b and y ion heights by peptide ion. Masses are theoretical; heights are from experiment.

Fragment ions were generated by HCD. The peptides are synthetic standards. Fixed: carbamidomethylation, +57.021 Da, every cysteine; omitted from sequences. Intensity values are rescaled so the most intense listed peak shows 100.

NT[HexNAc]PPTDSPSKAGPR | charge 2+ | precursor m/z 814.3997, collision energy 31
556.788	5	y11++
605.315	100	y12++
712.410	2	y7
799.442	5	y8
1112.569	4	y11
1209.622	6	y12

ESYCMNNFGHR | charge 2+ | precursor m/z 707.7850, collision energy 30
175.119	34	y1
217.082	17	b2
312.178	9	y2
369.199	42	y3
516.268	29	y4
518.216	28	y8++
599.748	29	y9++
630.311	48	y5
744.354	90	y6
875.394	100	y7
1035.425	98	y8
1198.488	15	y9

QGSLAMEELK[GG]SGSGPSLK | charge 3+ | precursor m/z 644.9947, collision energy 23
147.113	10	y1
186.087	8	b2
260.197	4	y2
444.282	5	y4
487.767	58	y9++
501.303	11	y5
544.309	19	y10++
588.335	14	y6
601.298	14	b10++
608.830	11	y11++
673.352	29	y12++
717.324	5	b7
732.389	100	y8
738.872	76	y13++
745.351	9	b14++
774.390	53	y14++
830.932	13	y15++
846.366	13	b8
874.448	16	y16++
902.959	15	y17++
959.450	13	b9
974.527	19	y9

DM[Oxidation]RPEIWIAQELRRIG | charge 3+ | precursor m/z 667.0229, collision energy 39
189.123	7	y2
263.070	1	b2
307.708	28	y5++
345.224	9	y3
419.171	3	b3
471.778	3	y8++
472.718	3	b7++
528.320	6	y9++
614.410	4	y5
621.359	19	y10++
645.266	4	b5
677.901	26	y11++
742.423	12	y12++
758.350	9	b6
790.949	100	y13++
942.548	4	y8
944.429	7	b7

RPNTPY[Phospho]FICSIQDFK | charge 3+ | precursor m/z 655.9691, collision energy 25
147.113	8	y1
254.161	11	b2
294.181	12	y2
405.171	18	b6++
409.208	9	y3
449.210	32	y7++
469.252	7	b4
478.705	31	b7++
535.247	10	b8++
537.267	11	y4
650.351	12	y5
737.383	55	y6
749.328	12	y11++
809.334	29	b6
897.413	100	y7
956.403	93	b7
1010.498	10	y8
1069.487	31	b8

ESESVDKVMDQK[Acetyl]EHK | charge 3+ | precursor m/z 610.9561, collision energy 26
147.113	8	y1
217.082	16	b2
284.172	6	y2
356.193	18	y5++
413.214	8	y3
413.706	5	y6++
479.227	10	y7++
583.320	11	y4
592.808	21	y9++
650.322	72	y10++
699.856	58	y11++
711.378	14	y5
743.372	100	y12++
807.893	65	y13++
826.405	20	y6
842.878	4	b14++
851.409	25	y14++
957.446	18	y7
1056.514	4	y8

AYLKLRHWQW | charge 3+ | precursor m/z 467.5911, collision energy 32
205.097	100	y1
235.108	40	b2
441.769	14	b7++
527.291	43	y7++
534.809	15	b8++
583.833	56	y8++
598.838	42	b9++
665.364	25	y9++
882.531	13	b7
925.479	19	y6
1053.574	15	y7

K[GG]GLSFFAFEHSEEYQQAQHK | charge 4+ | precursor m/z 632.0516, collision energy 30
147.113	24	y1
242.137	5	y4++
284.172	35	y2
300.167	14	b2
306.167	4	y5++
370.196	7	y6++
397.713	5	b6++
412.230	11	y3
413.251	37	b3
433.232	5	b7++
451.728	14	y7++
462.213	13	y11+++
483.267	72	y4
500.283	20	b4
505.227	3	y12+++
554.250	15	y13+++
571.287	2	b9++
577.929	9	y14+++
580.770	4	y9++
611.326	77	y5
624.286	21	y10++
626.952	16	y15+++
639.817	5	b10++
647.351	74	b5
675.974	10	y16+++
692.816	57	y11++
704.985	14	y17+++
705.325	26	b17+++
739.385	31	y6
742.680	6	y18+++
747.854	24	b12++
757.337	27	y12++
761.687	6	y19+++
794.420	30	b6
812.376	100	b13++
830.871	47	y13++
865.457	29	b7
866.390	72	y14++
893.907	30	b14++
939.924	38	y15++
957.936	9	b15++
1012.525	6	b8
1013.458	13	y16++
1031.490	6	y8
1056.974	17	y17++
1057.484	19	b17++
1141.568	5	b9
1247.565	7	y10